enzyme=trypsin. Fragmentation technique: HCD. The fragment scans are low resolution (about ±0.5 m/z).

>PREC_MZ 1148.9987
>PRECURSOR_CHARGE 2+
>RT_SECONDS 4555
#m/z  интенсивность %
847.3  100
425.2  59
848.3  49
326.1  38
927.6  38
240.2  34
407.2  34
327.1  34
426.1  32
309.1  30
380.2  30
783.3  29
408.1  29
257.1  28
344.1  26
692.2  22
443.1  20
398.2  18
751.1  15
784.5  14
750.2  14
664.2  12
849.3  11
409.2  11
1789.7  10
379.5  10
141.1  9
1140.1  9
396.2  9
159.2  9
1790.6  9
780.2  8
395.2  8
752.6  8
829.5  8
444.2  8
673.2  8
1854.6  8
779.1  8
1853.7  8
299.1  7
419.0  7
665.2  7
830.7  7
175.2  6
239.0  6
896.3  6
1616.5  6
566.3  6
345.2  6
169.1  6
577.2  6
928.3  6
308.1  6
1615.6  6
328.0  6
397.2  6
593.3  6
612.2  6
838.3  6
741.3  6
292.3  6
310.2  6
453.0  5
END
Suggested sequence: QQSVPAASSYDSPMPPSM(+15.99)EDR selected as M+1 - high, 90%
Mods: oxidation on M18
Formula: C94H146N26O37S2
Theoretical neutral mass: 2294.9784 Da
Explained intensity: 45%
Backbone bonds with an ion: 8 of 20
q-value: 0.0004
Neutral mass: 2295.983 Da (M+1 peak)
Residues whose order the peaks leave open: P5-M14, P16-S17, E19-D20
Peak annotations:
m/z 175.2: y1
m/z 239.0: b2-18
m/z 257.1: b2
m/z 326.1: b3-18
m/z 344.1: b3
m/z 419.0: y3
m/z 425.2: b4-18
m/z 443.1: b4
m/z 444.2: b4 M+1
m/z 566.3: y4
m/z 593.3: b6-18
m/z 664.2: b7-18
m/z 741.3: a8
m/z 750.2: y6
m/z 838.3: b9-18
m/z 847.3: y7
m/z 848.3: y7 M+1
m/z 927.6: y17^2
m/z 1615.6: a16
m/z 1853.7: y17
m/z 1854.6: y17 M+1